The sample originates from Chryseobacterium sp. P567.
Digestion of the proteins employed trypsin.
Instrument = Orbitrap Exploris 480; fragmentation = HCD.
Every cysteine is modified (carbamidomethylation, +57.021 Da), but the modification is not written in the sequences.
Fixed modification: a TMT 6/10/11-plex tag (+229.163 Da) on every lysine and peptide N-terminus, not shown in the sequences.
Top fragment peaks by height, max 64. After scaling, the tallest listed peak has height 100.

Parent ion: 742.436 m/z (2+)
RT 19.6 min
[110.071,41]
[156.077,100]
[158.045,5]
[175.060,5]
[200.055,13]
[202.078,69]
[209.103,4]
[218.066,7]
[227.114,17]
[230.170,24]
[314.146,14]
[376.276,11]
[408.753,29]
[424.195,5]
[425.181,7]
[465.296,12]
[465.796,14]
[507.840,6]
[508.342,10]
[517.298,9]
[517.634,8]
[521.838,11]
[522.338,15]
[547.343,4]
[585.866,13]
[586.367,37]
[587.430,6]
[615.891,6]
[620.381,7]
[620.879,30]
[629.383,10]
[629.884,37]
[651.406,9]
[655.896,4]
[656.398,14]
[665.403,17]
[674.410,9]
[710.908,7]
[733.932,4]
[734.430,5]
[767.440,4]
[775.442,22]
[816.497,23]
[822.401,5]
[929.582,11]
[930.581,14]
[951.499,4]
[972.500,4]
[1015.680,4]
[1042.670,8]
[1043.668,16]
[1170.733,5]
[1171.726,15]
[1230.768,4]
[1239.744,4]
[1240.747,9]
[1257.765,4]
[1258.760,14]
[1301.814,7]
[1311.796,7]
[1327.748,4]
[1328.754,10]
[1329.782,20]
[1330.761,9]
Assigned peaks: 156.077 -> y1 | 110.071 -> Imm-H | 620.879 -> b7-NH3^2+ | 230.170 -> intact tag | 816.497 -> b3 | 227.114 -> y2 | 314.146 -> y3 | 465.796 -> b4^2+ iso1 | 585.866 -> b6^2+ | 465.296 -> b4^2+ | 521.838 -> b5^2+ | 929.582 -> b4 | 629.383 -> b7^2+ | 1240.747 -> b7-NH3 | 1042.670 -> b5 | 425.181 -> y4-NH3 | 620.381 -> b7-H2O^2+ | 587.430 -> b1 | 1170.733 -> b6 | 734.430 -> parent-NH3^2+ iso1 | 424.195 -> y4-H2O | 733.932 -> parent-NH3^2+ | 209.103 -> y2-H2O | 1239.744 -> b7-H2O | 1257.765 -> b7 | 655.896 -> b8-H2O^2+
Peptide candidates:
1) KNDLIQSAH - 99%
Mods: only the fixed ones | Calculated mass: 1482.8560 Da | Matched intensity: 45% | Bond coverage: 7 of 8 | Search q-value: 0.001 | Observed mass: 1482.857 Da | Peptide ends: one end was not made by the enzyme | Residues whose order the peaks leave open: N2-D3